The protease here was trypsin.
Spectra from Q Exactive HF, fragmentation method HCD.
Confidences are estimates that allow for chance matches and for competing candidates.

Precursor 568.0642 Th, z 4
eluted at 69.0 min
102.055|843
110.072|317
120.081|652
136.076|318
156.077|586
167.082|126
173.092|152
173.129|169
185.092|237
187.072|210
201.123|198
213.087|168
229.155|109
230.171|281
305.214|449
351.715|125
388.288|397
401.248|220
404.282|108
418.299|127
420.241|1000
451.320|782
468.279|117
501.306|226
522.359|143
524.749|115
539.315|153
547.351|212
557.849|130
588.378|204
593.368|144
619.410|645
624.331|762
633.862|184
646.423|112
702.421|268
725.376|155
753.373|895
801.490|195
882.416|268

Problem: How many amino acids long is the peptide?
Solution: 15 residues.

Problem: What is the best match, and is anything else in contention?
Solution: [+304.2071]-DFGEETTALSIVNK[+304.2071]H (confidence 0.99)

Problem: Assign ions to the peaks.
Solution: 156.08: y1, 588.38: y2, 702.42: y3, 351.72: y3^2+, 801.49: y4, 401.25: y4^2+, 501.31: y6^2+, 557.85: y7^2+, 593.37: y8^2+, 420.24: b1, 624.33: b3, 753.37: b4, 882.42: b5, 539.32: a2, 725.38: a4, 173.09: internal TA, 173.13: internal LS-28, 187.07: internal GE, 201.12: internal LS, 547.35: internal NK[+304.2071], 646.42: internal VNK[+304.2071], 102.06: E immonium, 110.07: H immonium, 120.08: F immonium, 305.21: intact tag

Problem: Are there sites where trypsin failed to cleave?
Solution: The number of missed sites is 1: after K14.